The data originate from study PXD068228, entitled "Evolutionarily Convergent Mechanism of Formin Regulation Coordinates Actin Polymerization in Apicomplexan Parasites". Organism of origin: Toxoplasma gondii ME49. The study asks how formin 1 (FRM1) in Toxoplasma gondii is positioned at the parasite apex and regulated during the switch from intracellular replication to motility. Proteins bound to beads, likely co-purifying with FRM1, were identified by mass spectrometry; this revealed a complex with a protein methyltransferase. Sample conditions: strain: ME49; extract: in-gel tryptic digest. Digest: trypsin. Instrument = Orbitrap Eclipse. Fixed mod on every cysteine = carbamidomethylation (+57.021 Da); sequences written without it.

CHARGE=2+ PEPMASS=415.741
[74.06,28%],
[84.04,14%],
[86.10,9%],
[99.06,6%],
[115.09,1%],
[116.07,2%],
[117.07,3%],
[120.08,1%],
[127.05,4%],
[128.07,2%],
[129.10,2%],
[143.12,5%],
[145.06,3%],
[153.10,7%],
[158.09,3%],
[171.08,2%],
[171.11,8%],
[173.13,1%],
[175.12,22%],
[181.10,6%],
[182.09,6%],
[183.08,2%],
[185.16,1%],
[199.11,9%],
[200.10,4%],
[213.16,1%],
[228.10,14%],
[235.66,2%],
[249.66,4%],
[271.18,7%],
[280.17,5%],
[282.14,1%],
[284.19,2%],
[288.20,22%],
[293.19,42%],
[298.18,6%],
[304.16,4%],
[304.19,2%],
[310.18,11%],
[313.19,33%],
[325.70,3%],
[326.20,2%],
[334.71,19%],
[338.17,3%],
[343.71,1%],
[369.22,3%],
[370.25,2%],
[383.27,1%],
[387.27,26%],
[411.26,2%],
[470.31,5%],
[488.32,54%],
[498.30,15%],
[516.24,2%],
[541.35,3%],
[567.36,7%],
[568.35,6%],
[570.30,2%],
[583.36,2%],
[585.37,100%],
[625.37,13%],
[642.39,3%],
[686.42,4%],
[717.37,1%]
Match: GSTPTVLR
Match probability: 99%
Also possible: n/a
Molecular formula: C35H63N11O12
Bonds covered: 6 of 7
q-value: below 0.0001
Source protein: 2-oxoglutarate/malate translocase OMT (OMT, A0A125YNC4)
Order not shown by the fragments: G1-S2
Labelled peaks: T immonium at 74.06; L/I immonium at 86.10; a2 at 117.07; b2-H2O at 127.05; b2 at 145.06; y1-NH3 at 158.09; internal-TP-CO at 171.11; y1 at 175.12; internal-TP-H2O at 181.10; internal-VL-CO at 185.16; internal-TP at 199.11; internal-VL at 213.16; b3-H2O at 228.10; y4-H2O++ at 235.66; y2-NH3 at 271.18; internal-PTV-H2O at 280.17; y5-H2O++ at 284.19; y2 at 288.20; y5++ at 293.19; internal-PTV at 298.18; y6-H2O++ at 334.71; y6++ at 343.71; y3-NH3 at 370.25; y3 at 387.27; internal-PTVL at 411.26; y4-H2O at 470.31; y4 at 488.32; y5-H2O at 567.36; y5-NH3 at 568.35; y5 at 585.37; y6 at 686.42